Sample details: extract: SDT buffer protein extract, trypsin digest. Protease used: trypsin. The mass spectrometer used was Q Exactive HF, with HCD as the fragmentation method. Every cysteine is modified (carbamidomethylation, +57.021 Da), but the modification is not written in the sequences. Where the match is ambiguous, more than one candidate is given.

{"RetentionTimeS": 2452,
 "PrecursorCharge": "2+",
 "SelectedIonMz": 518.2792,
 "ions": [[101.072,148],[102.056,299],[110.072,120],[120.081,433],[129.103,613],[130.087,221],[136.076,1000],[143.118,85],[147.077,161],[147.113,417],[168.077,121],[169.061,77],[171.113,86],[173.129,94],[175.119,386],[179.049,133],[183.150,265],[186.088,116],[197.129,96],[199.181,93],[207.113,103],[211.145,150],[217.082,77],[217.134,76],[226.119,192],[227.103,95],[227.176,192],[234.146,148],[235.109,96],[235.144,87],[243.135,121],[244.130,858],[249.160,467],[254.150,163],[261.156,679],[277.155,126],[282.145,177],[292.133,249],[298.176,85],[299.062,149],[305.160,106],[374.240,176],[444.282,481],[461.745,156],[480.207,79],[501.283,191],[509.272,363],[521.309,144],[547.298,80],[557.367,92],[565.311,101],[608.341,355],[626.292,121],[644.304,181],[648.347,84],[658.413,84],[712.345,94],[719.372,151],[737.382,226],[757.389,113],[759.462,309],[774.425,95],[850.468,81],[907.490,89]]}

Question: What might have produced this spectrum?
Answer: QGLESFINK, probability 99%

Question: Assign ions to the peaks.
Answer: a1 at 101.072 | imm(E) at 102.056 | imm(F) at 120.081 | y1-H2O at 129.103 | y1-NH3 at 130.087 | y1 at 147.113 | b2-H2O at 168.077 | b2-NH3 at 169.061 | b2 at 186.088 | y2-NH3 at 244.130 | y2 at 261.156 | b3-NH3 at 282.145 | y3 at 374.240 | prec-H2O++ at 509.272 | y4 at 521.309 | y5 at 608.341 | b6-H2O at 644.304 | y6-H2O at 719.372 | y6 at 737.382 | b7-H2O at 757.389 | y7 at 850.468 | y8 at 907.490